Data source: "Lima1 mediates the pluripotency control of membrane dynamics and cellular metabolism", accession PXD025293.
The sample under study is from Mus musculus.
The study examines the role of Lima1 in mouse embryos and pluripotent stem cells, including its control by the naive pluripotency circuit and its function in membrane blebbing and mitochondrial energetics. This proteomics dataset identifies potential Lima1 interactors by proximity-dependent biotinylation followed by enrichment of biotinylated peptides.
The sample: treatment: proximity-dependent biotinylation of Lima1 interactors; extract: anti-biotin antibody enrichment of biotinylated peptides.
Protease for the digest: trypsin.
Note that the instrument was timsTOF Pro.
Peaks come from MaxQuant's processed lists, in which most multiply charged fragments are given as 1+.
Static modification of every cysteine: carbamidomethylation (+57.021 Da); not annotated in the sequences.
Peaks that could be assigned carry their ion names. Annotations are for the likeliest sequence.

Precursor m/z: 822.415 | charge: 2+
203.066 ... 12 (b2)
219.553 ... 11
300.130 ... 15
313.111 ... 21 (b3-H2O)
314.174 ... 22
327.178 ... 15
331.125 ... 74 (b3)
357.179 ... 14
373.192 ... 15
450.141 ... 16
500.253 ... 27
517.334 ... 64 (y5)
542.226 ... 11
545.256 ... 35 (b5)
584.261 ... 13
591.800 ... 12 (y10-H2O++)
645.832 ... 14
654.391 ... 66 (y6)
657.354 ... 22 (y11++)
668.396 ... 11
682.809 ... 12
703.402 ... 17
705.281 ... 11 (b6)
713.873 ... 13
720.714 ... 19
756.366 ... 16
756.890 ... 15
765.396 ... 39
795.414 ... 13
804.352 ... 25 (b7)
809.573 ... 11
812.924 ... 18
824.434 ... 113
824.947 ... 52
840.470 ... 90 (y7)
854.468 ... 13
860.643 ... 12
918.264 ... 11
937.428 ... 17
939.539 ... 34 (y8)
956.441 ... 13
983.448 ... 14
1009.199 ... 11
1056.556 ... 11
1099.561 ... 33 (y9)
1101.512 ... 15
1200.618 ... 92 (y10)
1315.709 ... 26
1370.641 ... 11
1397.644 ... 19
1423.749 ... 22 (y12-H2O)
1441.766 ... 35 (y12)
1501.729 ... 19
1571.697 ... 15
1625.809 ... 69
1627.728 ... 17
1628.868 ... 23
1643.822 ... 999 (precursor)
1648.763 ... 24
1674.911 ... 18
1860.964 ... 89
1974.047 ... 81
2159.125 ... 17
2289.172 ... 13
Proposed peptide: DSQITCVWHGTLVK, firm
Molecular formula: C72H114N20O22S | Explained intensity: 60% | From protein: FAST kinase domain-containing protein 4 (Tbrg4, Q91YM4) | Position in protein: 133-146 | Measured neutral mass: 1642.815 Da | Specificity: one end was not made by the enzyme | Order not fixed by the main ion series: D1-S2, G10-K14